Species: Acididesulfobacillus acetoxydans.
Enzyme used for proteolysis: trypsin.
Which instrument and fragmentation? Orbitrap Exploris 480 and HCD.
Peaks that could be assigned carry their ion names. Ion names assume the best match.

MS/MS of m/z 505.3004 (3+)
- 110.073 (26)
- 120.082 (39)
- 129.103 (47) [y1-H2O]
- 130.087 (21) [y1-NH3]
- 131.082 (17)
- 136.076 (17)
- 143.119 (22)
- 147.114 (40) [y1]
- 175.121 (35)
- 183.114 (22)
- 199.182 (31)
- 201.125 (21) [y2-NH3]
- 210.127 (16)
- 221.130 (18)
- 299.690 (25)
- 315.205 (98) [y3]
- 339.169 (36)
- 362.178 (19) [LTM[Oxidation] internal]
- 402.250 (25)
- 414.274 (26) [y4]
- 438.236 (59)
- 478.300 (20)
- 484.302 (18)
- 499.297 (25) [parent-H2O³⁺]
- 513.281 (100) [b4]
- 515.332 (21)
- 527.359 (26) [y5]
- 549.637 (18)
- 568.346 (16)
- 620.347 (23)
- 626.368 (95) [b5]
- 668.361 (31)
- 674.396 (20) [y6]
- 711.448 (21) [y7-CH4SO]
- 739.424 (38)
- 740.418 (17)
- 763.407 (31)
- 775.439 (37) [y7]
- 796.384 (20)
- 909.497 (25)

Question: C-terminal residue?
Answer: Lysine, K.

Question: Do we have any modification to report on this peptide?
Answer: Yes: oxidation on M8.

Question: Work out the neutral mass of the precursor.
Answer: Applying (m/z − 1.00728) × 3 yields 1512.879 Da.

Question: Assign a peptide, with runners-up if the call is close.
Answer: LRQDILTM[Oxidation]LVPAK 0.99